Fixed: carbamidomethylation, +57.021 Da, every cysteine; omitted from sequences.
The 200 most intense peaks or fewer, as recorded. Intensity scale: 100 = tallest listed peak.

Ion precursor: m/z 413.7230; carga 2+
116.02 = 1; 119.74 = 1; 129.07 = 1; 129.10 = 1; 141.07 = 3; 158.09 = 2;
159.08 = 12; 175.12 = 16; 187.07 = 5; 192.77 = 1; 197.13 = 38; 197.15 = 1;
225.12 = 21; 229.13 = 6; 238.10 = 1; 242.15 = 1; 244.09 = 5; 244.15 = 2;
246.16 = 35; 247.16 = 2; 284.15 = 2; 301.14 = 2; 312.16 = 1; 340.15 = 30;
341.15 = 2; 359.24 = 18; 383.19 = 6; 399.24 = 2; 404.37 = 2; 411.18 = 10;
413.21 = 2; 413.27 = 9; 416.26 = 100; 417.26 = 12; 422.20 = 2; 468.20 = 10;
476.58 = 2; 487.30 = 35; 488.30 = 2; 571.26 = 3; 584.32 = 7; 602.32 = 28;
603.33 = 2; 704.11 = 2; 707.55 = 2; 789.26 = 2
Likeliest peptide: (pyro)-QLDAGLAR (confidence 99%)
Mods: cyclisation to pyroglutamate on the N-terminus | Chemical formula: C35H59N11O12 | Monoisotopic mass: 825.4345 Da | Explained intensity: 92% | Bonds covered: 6 of 7 | Organism: Homo sapiens
Fragment matches: 129.07 [int AG]; 158.09 [y1-NH3]; 159.08 [int DA-CO]; 175.12 [y1]; 187.07 [int DA]; 197.13 [a2]; 225.12 [b2]; 229.13 [y2-NH3]; 242.15 [int AGL]; 244.09 [int DAG]; 244.15 [y5++]; 246.16 [y2]; 247.16 [y2 isotope]; 312.16 [a3]; 340.15 [b3]; 341.15 [b3 isotope]; 359.24 [y3]; 383.19 [a4]; 399.24 [y4-NH3]; 411.18 [b4]; 416.26 [y4]; 417.26 [y4 isotope]; 468.20 [b5]; 487.30 [y5]; 488.30 [y5 isotope]; 584.32 [y6-H2O]; 602.32 [y6]; 603.33 [y6 isotope]

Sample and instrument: Sample: Homo sapiens. Enzyme: trypsin. Fragmentation was carried out by HCD.